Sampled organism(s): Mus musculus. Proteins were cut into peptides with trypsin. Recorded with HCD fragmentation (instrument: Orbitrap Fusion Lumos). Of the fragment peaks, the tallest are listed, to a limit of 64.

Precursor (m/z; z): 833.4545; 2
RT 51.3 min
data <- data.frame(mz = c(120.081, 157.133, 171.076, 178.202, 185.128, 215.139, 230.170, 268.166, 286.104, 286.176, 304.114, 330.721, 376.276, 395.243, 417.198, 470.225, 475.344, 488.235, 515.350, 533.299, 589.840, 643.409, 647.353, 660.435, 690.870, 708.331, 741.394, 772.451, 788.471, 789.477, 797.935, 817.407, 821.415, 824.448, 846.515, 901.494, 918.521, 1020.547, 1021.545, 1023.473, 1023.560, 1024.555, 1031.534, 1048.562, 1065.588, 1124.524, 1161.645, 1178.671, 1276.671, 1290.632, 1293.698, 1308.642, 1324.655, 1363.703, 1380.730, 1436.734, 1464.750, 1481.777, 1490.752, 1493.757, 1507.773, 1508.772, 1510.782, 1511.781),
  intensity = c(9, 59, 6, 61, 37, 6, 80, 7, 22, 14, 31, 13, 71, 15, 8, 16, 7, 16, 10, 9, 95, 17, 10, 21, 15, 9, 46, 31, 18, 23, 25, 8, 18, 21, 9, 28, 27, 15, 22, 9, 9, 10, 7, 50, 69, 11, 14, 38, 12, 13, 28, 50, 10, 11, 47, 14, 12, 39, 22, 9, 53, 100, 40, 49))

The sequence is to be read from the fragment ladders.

Converting the precursor at m/z 833.4545 (2+) to neutral mass gives 1664.894 Da.

y ladder as read from the C-terminus, with water plus a proton (19.018) as the base:
y1 376.276: +357.258 = K(+229.16)
y3 660.435: +284.159 = maybe Q + R; order not shown
y4 789.477: +129.042 = E
y5 918.521: +129.044 = E
y6 1065.588: +147.067 = F
y7 1178.671: +113.083 = L/I
y8 1293.698: +115.027 = D
y9 1380.730: +87.032 = S
y10 1481.777: +101.047 = T
MH+ - last y ion: 184.12 = maybe A + L/I; order not shown

b-ion series, N-terminus onward, starting at 1.007 (a proton):
b2 185.128: +184.121 = maybe A + L/I; order not shown
b3 286.176: +101.048 = T
b5 488.235: +202.059 = maybe A + M, or D + S; order not shown
b ion 1290.632: +802.397 = an unread stretch
Remaining mass between the last b ion and MH+ - H2O: 357.26 = K(+229.16)

Reading, N- to C-terminus: {184.121}TSDLFEE{284.159}K(+229.16) (unresolved stretches are given as masses). I and L are not distinguished.

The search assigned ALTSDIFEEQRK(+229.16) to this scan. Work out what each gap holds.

184.121: AL, 184.121 by calculation
284.159: QR, 284.160 by calculation
Calculated mass 1664.894 Da; observed 1664.894 Da.

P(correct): 0.99
Annotated peaks: y7^2 = 589.840, tag ion = 230.170, y1 = 376.276, y6 = 1065.588, a2 = 157.133, y6-NH3 = 1048.562, y9 = 1380.730, y10^2 = 741.394, y10 = 1481.777, y7 = 1178.671, b2 = 185.128, internal-TSD = 304.114, y4-NH3 = 772.451, y5-NH3 = 901.494, y8 = 1293.698, y5 = 918.521, y11^2 = 797.935, y4 = 789.477, internal-TSD-H2O = 286.104, y3 = 660.435, precursor-H2O^2 = 824.448, y3-NH3 = 643.409, b5 = 488.235, b5-H2O = 470.225, y9^2 = 690.870, y7-NH3 = 1161.645, b3 = 286.176, b11 = 1290.632, y10-NH3 = 1464.750, y8-NH3 = 1276.671, y9-NH3 = 1363.703, y8^2 = 647.353, y2-NH3 = 515.350, immonium F = 120.081, y6^2 = 533.299, internal-LTSD = 417.198, b3-H2O = 268.166, internal-LT = 215.139